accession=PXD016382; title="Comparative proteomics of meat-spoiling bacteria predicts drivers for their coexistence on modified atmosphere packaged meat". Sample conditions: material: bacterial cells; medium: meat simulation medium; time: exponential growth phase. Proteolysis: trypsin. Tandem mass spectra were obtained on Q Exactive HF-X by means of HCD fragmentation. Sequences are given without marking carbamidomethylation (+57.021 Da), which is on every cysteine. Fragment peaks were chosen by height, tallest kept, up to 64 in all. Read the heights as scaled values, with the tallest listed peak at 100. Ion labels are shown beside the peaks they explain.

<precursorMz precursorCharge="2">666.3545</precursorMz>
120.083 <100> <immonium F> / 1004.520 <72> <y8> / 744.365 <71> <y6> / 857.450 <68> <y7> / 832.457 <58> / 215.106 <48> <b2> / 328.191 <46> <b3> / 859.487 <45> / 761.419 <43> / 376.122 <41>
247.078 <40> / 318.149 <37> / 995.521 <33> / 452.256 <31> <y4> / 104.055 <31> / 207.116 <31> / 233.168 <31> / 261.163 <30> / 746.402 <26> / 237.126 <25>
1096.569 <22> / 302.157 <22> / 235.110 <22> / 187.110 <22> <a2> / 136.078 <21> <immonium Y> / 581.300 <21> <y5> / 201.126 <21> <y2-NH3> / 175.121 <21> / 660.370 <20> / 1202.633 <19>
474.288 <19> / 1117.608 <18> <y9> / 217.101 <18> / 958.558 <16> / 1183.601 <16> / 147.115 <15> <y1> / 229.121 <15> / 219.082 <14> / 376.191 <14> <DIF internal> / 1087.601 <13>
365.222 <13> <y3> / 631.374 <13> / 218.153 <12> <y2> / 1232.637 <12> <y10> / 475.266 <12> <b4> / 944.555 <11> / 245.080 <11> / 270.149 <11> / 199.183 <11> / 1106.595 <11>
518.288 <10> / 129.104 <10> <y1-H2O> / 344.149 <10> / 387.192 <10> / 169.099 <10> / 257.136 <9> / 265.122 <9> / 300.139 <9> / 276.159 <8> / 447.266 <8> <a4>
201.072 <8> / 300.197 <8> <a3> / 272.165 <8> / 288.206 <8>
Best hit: VDIFLYESFAK
Estimated confidence: very high, 99%
Calculated monoisotopic mass: 1330.6809 Da
Precursor error: +10.2 ppm
Explained intensity: 42%
Cleavages seen: 10 of 10
From protein: L-serine deaminase (sdaAB, A0AAW9K6S1)
Stretches of unproven order: none
Probably mixed in: FSTYATWWIR (2+), giving 175.121 (y1), 235.110 (b2), 288.206 (y2), 474.288 (y3), 660.370 (y4), 761.419 (y5), 832.457 (y6), 995.521 (y7), 1096.569 (y8), 1183.601 (y9)